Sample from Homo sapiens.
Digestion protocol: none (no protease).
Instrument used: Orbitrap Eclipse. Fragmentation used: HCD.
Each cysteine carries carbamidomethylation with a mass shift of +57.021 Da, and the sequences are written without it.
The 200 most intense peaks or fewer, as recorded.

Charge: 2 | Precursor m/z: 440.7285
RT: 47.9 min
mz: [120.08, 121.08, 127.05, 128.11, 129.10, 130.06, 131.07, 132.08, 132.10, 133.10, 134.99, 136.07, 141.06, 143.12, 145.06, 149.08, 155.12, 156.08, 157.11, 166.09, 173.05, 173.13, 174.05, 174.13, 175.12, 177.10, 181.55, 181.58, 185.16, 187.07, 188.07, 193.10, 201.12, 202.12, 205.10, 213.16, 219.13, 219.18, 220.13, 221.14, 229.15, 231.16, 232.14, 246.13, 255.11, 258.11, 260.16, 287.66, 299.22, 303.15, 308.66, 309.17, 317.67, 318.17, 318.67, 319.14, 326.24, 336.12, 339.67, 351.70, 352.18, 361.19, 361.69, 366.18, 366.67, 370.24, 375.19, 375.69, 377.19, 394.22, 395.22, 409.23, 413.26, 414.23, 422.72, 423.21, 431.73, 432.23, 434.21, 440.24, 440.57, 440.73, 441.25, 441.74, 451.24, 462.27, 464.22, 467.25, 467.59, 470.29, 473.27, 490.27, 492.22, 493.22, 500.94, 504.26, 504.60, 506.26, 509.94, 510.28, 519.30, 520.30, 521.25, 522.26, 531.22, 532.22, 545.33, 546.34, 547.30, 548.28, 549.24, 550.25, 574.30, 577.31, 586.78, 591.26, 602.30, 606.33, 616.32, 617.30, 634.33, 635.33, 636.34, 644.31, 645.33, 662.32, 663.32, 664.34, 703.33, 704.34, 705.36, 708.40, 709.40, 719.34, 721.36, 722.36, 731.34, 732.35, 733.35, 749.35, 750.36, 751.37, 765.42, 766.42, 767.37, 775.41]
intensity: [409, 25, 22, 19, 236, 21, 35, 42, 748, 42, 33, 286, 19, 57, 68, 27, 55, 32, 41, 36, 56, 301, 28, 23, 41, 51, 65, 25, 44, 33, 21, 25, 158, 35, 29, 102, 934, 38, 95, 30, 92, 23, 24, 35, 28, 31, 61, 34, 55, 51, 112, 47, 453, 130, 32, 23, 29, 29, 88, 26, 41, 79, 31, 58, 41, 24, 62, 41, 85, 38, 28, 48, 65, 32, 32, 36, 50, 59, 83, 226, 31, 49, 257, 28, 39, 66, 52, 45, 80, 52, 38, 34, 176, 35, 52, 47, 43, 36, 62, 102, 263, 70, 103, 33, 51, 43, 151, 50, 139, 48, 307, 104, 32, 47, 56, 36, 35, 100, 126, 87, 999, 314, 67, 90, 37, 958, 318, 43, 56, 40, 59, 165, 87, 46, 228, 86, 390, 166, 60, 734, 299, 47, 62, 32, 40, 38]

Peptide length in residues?
8 amino acid residues.

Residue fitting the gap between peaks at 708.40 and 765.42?
Delta = 57.02; match: glycine (G) (residue mass 57.02).

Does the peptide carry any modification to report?
The answer is no.

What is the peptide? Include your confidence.
1) DGYRGISL	very strong

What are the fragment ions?
132.10 = y1; 219.13 = y2; 545.33 = y5; 708.40 = y6; 765.42 = y7; 173.05 = b2; 336.12 = b3; 492.22 = b4; 549.24 = b5; 662.32 = b6; 749.35 = b7; 201.12 = y2-H2O; 531.22 = b5-H2O; 644.31 = b6-H2O; 731.34 = b7-H2O; 366.18 = b7-H2O++; 145.06 = a2; 464.22 = a4; 634.33 = a6; 721.36 = a7; 431.73 = p-H2O++; 440.73 = p++; 377.19 = int(GYR); 434.21 = int(GYRG); 136.07 = immonium Y; 133.10 = y1 13C; 220.13 = y2 13C; 221.14 = y2 13C2; 493.22 = b4 13C; 546.34 = y5 13C; 550.25 = b5 13C; 635.33 = a6 13C; 636.34 = a6 13C2; 663.32 = b6 13C; 709.40 = y6 13C; 722.36 = a7 13C; 732.35 = b7-H2O 13C; 733.35 = b7-H2O 13C2; 750.36 = b7 13C; 751.37 = b7 13C2

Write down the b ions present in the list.
b2, b3, b4, b5, b6 and b7.

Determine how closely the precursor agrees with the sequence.
m/z (calc) = 440.7298; error = -2.9 ppm.

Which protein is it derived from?
Lysozyme C (LYZ, P61626), residues 36 to 43.

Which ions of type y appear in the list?
y1, y2, y5, y6 and y7.